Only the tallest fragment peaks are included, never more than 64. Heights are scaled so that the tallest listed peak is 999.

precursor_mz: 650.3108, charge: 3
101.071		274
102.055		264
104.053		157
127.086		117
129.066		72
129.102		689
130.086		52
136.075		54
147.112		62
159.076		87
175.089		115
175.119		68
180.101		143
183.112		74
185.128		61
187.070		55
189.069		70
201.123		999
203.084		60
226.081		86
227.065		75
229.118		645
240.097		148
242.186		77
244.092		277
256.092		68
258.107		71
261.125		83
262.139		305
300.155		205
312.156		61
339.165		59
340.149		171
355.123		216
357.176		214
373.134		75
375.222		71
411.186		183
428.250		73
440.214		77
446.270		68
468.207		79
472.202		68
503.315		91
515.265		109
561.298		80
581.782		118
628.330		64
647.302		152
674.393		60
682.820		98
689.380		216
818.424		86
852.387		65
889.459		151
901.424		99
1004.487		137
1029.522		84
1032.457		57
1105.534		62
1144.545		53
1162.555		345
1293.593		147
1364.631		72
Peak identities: 262.139 y2; 375.222 y3; 503.315 y4; 689.380 y6; 818.424 y7; 889.459 y8; 1004.487 y9; 1105.534 y10; 1162.555 y11; 581.782 y11++; 1293.593 y12; 647.302 y12++; 1364.631 y13; 682.820 y13++; 229.118 b2; 357.176 b3; 472.202 b4; 1144.545 y11-H2O; 852.387 y16-NH3++; 339.165 b3-H2O; 340.149 b3-NH3; 201.123 a2; 159.076 internal GT; 175.089 internal AM-CO; 185.128 internal LA; 187.070 internal DA; 189.069 internal MG; 203.084 internal AM; 240.097 internal EQ-H2O; 242.186 internal KI; 244.092 internal QD; 258.107 internal EQ; 300.155 internal DLA; 355.123 internal EQD-H2O; 373.134 internal EQD; 428.250 internal GEKI; 101.071 immonium Q; 102.055 immonium E; 104.053 immonium M
Rank 1: VEQDLAMGTDAEGEKIKD 0.99
Modified residues: none | Formula: C80H133N21O33S | Monoisotopic mass: 1947.9095 Da | Precursor mass error: +0.5 ppm | Protein match: Syntaxin-binding protein 1 (STXBP1, P61764) | Organism: Homo sapiens | Measured neutral mass: 1947.911 Da

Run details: Sample: Homo sapiens. Dissociation method: HCD.